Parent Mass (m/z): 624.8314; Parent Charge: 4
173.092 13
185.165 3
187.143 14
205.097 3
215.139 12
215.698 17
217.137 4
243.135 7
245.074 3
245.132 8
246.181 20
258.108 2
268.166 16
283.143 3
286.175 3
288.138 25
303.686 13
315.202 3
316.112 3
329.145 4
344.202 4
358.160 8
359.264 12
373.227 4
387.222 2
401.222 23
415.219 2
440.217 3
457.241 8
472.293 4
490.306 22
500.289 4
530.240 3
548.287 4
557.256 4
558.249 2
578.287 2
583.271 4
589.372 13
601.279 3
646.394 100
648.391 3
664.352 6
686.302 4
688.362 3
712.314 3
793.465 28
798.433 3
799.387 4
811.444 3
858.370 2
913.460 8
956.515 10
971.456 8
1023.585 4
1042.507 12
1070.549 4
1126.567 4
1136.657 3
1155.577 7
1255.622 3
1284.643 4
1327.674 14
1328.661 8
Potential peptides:
#1 ATIEDAEQLLKDVNYFGVMLVK (secure, 99%)
Modified residues: none
Monoisotopic mass: 2495.2982 Da
Error: -0.7 ppm
Backbone bonds with an ion: 17 of 21
Protein match: Phosphate acetyltransferase (pta, A0AAX1K515)
Taxon: Streptococcus mutans
Stretches of unproven order: A1-T2, E7-Q8, L10-K11, V21-K22
Interpreted peaks:
y6	646.394
y7	793.465
int. GVM	288.138
int. GVML	401.222
y4	490.306
y2	246.181
b3-H2O	268.166
b12	1327.674
int. TI-CO	187.143
b2	173.092
y5	589.372
y3	359.264
int. TI	215.139
y8	956.515
int. IED	358.160
int. KDVN	457.241
b9	971.456
int. ML	245.132
int. IE	243.135
b12^2	664.352
int. ML-CO	217.137
int. AEQ	329.145
y4-H2O	472.293
b6-H2O	583.271
y9	1070.549
y11	1284.643
y14-NH3^2	811.444
b6	601.279
b7-H2O	712.314
b5	530.240
b3	286.175
int. EDA	316.112
int. ED	245.074
int. FG	205.097
a4	387.222
int. EQ	258.108
b8	858.370
b4	415.219

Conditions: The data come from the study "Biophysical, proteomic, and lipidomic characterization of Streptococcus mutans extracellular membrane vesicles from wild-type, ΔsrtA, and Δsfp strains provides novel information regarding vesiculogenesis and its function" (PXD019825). The sample derives from Streptococcus mutans serotype C. Conditions of this sample: material: cytoplasmic membrane; medium: Terleckyj defined medium; genotype: wild type. The digesting enzyme was trypsin. The data come from Q Exactive HF.